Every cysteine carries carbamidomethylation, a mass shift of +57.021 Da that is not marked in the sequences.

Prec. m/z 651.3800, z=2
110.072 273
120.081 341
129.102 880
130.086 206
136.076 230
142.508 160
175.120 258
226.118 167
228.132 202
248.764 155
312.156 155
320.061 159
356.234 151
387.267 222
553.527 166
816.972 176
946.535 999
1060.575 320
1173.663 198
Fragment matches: imm(F) at 120.081; y1 at 175.120; int(LN) at 228.132; b3 at 356.234; y3 at 387.267; y8 at 946.535; y9 at 1060.575; y10 at 1173.663
Peptide call: KLNPSFLDLVR [0.99]
Mods: none; Chemical formula: C60H100N16O16; Calculated monoisotopic mass: 1300.7503 Da; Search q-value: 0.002; Source protein: Solute carrier family 22 member 2 (SLC22A2, O15244); Taxon: Homo sapiens; Residues the ladder does not order: P4-D8, L9-V10

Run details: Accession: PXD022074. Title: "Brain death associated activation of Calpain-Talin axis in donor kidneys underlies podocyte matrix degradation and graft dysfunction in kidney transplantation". The sample was prepared from Homo sapiens. Conditions of this sample: run type: fraction series; material: kidney cortex biopsy, pooled; fraction: gel slice 06. Cleaved with trypsin. For these measurements the instrument was Q Exactive HF.